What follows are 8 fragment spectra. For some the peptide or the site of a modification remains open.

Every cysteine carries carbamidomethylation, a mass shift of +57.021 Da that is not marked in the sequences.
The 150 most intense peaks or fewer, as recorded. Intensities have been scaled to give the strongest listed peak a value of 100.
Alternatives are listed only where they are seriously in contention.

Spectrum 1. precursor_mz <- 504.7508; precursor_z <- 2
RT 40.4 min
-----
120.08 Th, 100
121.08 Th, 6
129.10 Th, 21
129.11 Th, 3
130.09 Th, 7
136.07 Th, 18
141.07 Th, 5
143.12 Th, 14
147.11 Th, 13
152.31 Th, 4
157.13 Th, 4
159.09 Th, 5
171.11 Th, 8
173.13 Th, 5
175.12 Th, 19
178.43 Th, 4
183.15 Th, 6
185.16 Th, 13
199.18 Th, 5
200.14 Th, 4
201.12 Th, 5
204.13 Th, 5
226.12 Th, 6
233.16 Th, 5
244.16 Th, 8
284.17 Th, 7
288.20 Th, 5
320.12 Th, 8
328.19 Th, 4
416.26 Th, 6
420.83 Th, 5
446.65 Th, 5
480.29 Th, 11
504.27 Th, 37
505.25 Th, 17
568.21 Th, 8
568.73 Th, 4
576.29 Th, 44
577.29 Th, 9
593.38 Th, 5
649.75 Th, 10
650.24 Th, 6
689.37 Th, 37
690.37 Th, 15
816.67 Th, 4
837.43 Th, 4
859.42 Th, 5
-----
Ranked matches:
1. DGFLCQLR 85%
Formula: C43H69N13O13S | Explained intensity: 46% | Cleavages seen: 5 of 7
What each peak is:
y1 175.12
y2 288.20
y3 416.26
y4 576.29
y5 689.37
b3 320.12
imm. F 120.08
imm. R 129.11
imm. F isotope 121.08
y4 isotope 577.29
y5 isotope 690.37

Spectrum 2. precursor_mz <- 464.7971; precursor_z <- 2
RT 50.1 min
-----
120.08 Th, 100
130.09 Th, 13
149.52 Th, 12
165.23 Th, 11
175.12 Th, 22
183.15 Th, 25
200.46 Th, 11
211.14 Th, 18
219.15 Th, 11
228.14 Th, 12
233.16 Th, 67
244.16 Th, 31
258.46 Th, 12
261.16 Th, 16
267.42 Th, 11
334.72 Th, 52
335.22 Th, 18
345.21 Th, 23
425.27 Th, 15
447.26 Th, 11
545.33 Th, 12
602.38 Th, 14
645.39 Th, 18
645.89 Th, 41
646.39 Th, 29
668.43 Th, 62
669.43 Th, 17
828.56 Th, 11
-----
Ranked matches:
1. LFPLLTPK 45%
What each peak is:
y2 244.16
y3 345.21
y6 668.43
y6(2+) 334.72
b2 261.16
y1-NH3 130.09
a2 233.16
internal PL-CO 183.15
internal PL 211.14
internal PLLT 425.27
imm. F 120.08
y6(2+) isotope 335.22
y6 isotope 669.43

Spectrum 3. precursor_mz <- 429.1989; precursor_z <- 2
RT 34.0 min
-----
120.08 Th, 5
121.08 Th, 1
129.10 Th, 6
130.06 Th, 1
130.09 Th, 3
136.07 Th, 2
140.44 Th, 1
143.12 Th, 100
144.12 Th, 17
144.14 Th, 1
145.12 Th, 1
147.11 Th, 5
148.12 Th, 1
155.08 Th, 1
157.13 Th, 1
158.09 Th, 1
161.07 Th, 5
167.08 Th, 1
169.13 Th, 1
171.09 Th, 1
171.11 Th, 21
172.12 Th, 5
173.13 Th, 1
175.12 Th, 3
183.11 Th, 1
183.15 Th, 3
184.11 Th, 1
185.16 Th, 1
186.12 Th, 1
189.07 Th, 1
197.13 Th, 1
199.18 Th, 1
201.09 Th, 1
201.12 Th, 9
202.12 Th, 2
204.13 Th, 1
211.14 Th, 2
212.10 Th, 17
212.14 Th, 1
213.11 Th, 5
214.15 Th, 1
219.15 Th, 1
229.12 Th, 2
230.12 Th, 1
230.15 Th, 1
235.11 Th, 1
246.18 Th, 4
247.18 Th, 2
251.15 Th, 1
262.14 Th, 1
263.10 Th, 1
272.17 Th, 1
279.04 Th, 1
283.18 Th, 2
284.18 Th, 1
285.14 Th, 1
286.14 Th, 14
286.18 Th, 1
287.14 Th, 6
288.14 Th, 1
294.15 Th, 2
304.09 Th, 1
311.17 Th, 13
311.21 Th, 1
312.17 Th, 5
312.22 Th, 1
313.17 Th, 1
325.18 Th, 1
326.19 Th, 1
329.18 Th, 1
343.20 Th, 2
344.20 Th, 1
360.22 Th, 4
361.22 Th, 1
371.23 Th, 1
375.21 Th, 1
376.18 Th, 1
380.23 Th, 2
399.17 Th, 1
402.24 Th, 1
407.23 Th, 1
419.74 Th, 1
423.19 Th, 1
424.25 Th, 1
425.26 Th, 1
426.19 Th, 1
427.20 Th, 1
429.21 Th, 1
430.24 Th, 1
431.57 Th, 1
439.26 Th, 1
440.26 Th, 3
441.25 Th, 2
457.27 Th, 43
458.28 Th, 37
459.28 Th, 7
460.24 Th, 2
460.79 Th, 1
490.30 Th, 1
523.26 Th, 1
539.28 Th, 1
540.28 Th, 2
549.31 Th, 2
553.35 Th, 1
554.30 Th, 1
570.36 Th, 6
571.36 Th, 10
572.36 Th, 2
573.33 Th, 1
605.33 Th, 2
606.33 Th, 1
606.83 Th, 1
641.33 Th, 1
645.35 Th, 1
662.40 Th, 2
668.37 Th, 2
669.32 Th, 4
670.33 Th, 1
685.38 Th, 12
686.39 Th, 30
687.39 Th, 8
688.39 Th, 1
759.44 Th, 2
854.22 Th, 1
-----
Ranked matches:
1. GMDFLM(ox)K 65%
What each peak is:
y1 147.11
y2 294.15
y3 407.23
y4 554.30
y5 669.32
b2 189.07
b3 304.09
y1-H2O 129.10
y1-NH3 130.09
y2-CH4SO 230.15
y4-CH4SO 490.30
y5-CH4SO 605.33
a2 161.07
imm. F 120.08
imm. F isotope 121.08
y1 isotope 148.12
y5-CH4SO isotope 606.33
y5 isotope 670.33

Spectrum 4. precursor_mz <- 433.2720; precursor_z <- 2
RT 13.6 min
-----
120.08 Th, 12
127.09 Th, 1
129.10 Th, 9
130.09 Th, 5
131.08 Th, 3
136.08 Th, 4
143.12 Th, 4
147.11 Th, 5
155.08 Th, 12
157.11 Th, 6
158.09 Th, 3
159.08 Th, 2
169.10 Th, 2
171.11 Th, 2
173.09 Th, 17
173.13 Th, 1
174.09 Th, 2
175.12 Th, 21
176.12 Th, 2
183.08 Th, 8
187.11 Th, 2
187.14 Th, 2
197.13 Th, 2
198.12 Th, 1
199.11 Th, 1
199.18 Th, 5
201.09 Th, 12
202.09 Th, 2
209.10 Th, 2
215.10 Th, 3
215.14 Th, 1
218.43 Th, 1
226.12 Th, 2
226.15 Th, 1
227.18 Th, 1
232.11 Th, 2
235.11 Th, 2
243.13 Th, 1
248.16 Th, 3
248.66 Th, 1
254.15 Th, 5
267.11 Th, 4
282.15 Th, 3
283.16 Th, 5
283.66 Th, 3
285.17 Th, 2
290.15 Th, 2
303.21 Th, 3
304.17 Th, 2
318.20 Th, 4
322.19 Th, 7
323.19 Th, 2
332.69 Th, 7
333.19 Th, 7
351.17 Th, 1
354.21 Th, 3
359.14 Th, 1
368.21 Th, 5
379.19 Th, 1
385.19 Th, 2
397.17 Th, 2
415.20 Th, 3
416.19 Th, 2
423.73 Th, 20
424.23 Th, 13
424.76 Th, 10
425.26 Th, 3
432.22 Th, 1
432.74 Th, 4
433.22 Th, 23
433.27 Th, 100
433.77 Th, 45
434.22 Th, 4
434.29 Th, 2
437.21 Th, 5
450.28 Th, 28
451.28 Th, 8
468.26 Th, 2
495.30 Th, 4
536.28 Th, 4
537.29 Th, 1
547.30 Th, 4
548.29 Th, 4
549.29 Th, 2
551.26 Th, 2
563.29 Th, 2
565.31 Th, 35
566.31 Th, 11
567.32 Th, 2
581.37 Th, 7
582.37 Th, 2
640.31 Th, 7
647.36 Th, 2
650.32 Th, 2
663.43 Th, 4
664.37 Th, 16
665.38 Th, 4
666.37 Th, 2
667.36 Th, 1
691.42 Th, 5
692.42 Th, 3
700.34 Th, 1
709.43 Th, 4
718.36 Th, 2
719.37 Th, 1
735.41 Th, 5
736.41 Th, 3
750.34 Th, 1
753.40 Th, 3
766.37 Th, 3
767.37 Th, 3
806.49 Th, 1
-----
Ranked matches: none found

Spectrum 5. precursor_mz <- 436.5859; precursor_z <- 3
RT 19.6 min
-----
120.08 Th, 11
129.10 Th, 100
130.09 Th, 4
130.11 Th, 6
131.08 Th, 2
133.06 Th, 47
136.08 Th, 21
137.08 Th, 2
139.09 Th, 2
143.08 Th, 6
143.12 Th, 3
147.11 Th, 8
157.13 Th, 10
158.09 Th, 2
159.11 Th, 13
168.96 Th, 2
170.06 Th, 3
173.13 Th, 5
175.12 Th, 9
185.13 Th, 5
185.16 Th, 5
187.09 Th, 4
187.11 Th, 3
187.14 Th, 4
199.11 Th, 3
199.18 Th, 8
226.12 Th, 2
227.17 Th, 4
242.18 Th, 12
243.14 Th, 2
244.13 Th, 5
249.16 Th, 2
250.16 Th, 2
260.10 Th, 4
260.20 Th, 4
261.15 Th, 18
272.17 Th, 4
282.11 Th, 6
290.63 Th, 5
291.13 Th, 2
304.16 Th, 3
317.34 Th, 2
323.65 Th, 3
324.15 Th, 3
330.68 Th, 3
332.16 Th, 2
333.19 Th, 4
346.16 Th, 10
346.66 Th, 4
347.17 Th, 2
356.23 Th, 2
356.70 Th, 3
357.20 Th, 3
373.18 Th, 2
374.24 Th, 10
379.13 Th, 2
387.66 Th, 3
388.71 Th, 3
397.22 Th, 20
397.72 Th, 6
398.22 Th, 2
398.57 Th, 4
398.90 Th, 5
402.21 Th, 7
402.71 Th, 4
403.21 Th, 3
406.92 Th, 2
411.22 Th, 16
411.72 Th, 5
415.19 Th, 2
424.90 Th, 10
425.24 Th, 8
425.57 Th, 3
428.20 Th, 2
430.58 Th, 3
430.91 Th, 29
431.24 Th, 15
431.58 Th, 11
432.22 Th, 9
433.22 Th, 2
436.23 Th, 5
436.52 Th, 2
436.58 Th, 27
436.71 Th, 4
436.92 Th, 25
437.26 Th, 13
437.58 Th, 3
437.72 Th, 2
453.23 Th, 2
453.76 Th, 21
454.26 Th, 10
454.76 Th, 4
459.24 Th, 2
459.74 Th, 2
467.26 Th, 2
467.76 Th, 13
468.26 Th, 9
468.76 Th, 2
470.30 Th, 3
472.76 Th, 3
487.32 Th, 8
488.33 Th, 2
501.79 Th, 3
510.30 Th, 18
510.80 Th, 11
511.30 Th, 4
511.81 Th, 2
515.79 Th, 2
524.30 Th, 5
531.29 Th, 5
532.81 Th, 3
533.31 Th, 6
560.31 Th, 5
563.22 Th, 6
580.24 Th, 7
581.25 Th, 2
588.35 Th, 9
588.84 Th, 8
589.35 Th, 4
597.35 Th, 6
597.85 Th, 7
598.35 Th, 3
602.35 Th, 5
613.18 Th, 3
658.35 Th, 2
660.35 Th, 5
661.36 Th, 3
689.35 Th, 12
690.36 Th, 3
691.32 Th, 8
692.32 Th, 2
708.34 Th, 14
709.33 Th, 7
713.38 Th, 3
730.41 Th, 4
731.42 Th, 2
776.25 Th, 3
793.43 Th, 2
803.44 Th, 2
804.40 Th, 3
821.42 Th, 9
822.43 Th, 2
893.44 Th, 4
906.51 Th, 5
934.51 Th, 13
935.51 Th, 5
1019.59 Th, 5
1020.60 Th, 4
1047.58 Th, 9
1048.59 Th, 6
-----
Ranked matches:
1. (pyro)-QPQTRLNIINK 45%
What each peak is:
y1 147.11
y2 261.15
y2(2+) 131.08
y3 374.24
y4 487.32
b7 821.42
b7(2+) 411.22
b8 934.51
b8(2+) 467.76
b9 1047.58
b9(2+) 524.30
y1-H2O 129.10
y1-NH3 130.09
y2-NH3 244.13
y3-H2O 356.23
y4-NH3 470.30
b7-NH3 804.40
b7-H2O(2+) 402.21
b8-NH3(2+) 459.24
b9-NH3(2+) 515.79
a7 793.43
a8 906.51
a9 1019.59
precursor-H2O(3+) 430.58
precursor-NH3(3+) 430.91
precursor(3+) 436.58
y1-H2O isotope 130.11
b7-H2O(2+) isotope 402.71
b7-H2O(2+) 2nd isotope 403.21
b7(2+) isotope 411.72
precursor-NH3(3+) isotope 431.24
precursor-NH3(3+) 2nd isotope 431.58
precursor(3+) isotope 436.92
b8-NH3(2+) isotope 459.74
b8(2+) isotope 468.26
b8(2+) 2nd isotope 468.76
y4 isotope 488.33
b8 isotope 935.51

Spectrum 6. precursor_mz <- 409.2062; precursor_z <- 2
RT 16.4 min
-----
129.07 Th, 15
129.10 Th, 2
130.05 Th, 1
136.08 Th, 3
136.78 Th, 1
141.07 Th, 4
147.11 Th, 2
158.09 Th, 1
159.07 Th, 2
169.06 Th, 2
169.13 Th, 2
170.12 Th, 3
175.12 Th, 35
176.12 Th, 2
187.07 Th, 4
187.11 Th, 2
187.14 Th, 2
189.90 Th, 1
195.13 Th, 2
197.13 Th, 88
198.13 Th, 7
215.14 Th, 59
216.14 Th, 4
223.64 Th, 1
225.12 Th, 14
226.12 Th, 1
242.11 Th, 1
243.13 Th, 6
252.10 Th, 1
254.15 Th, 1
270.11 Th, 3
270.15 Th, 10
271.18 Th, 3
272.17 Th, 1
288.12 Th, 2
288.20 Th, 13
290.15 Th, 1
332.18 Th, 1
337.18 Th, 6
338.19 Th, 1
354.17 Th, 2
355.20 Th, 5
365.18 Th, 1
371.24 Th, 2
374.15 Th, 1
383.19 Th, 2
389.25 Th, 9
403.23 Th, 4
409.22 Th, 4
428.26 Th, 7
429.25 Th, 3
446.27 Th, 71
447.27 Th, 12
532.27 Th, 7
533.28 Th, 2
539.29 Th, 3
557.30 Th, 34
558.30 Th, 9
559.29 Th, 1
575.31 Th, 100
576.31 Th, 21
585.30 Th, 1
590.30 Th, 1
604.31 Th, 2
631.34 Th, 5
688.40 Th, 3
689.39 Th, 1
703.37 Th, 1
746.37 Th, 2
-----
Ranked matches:
1. ADVELDR 75%
What each peak is:
y1 175.12
y2 290.15
y3 403.23
y4 532.27
y5 631.34
y6 746.37
b2 187.07
y1-NH3 158.09
b2-H2O 169.06
a2 159.07
y1 isotope 176.12

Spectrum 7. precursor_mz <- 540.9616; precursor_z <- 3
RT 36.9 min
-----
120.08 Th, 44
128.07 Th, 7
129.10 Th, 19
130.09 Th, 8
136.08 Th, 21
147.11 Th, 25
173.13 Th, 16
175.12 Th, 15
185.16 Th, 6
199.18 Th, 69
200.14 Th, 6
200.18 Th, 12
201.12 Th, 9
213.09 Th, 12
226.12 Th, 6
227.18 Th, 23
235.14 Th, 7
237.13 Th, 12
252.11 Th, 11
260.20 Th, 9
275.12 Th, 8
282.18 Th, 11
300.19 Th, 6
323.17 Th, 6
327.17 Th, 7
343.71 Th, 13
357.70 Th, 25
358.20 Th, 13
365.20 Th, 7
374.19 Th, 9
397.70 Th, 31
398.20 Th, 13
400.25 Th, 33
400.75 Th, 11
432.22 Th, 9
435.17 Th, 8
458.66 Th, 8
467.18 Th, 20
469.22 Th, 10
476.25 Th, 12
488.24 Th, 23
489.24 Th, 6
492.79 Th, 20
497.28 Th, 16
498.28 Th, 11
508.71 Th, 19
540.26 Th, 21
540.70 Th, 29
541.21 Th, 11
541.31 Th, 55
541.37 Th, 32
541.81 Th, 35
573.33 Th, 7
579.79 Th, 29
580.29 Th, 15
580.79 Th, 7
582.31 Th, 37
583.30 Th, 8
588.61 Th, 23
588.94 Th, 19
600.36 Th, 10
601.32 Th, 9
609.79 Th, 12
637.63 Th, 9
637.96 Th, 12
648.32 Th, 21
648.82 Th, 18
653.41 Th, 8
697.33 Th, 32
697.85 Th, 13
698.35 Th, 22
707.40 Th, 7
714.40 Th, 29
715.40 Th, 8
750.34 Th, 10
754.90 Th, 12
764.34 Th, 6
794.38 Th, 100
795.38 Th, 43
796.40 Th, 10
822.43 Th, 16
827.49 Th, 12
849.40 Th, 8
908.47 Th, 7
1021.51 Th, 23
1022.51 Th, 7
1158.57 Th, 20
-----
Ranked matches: unknown

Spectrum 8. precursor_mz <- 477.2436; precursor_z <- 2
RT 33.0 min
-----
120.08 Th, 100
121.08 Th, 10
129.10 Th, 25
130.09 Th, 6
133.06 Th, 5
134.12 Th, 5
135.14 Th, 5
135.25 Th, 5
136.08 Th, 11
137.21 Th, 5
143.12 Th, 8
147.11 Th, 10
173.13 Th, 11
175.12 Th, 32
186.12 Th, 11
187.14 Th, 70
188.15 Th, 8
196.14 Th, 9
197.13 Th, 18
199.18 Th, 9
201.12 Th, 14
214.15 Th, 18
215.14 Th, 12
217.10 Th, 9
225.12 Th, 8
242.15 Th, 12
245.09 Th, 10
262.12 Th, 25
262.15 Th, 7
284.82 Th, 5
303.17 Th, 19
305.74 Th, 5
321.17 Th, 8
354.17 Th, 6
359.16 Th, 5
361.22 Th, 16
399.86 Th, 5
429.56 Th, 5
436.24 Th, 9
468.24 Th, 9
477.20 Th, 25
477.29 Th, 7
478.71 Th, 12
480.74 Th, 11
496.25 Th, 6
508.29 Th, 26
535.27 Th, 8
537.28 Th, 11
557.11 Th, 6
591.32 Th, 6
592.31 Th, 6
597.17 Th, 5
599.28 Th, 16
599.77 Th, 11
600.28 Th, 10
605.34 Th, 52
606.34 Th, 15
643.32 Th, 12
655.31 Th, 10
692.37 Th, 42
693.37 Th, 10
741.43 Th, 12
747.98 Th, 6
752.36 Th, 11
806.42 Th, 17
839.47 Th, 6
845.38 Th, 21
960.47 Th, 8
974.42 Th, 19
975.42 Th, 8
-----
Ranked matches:
1. FNSPFVSR 99%
Formula: C44H64N12O12 | Explained intensity: 39% | Cleavages seen: 7 of 7
What each peak is:
y1 175.12
y2 262.15
y3 361.22
y4 508.29
y5 605.34
y5(2+) 303.17
y6 692.37
y7 806.42
b2 262.12
b2-NH3 245.09
precursor-H2O(2+) 468.24
imm. F 120.08
imm. F isotope 121.08
y5 isotope 606.34
y6 isotope 693.37

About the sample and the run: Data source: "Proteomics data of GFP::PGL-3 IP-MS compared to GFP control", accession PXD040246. Organism: Caenorhabditis elegans. Peptides were produced with trypsin as the protease. How were the spectra acquired? On Orbitrap Exploris 480, using HCD.